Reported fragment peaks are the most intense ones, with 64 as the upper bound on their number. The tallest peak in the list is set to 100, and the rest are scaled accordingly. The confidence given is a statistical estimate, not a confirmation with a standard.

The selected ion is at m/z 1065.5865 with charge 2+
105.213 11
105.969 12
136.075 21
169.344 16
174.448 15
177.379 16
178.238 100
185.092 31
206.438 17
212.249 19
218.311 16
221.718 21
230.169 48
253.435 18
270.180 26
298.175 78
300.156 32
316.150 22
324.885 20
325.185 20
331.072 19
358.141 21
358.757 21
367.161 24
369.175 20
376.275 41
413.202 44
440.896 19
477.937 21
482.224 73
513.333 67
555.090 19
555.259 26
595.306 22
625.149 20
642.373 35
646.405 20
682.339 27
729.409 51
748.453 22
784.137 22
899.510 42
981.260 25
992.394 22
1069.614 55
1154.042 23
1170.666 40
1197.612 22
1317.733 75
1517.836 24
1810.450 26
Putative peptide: (ac)-AALDSLSLFTGLGLSEHK(tmt) [99%]
Mods: acetylation on the N-terminus and a TMT 6/10/11-plex tag on K18 | Elemental formula: C93[13C]4H157N22[15N]O30 | Monoisotopic mass: 2129.1571 Da | Matched intensity: 54% | Backbone bonds with an ion: 12 of 17 | Order not shown by the fragments: A1-A2, S5-L6, S7-L8, G11-L12, G13-L14
Assigned peaks: y1 (376.275), y2 (513.333), y3 (642.373), y4 (729.409), y6 (899.510), y8 (1069.614), y9 (1170.666), y10 (1317.733), y12 (1517.836), b2 (185.092), b3 (298.175), b4 (413.202), b5-H2O (482.224), b6-H2O (595.306), b7-H2O (682.339), a3 (270.180), int ALD (300.156), int LDS (316.150), cleaved tag (230.169)

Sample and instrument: Taxonomy: Felis catus. Conditions of this sample: material: kidney cortex. The proteins had been digested by trypsin. Spectra were acquired on Orbitrap Fusion Lumos.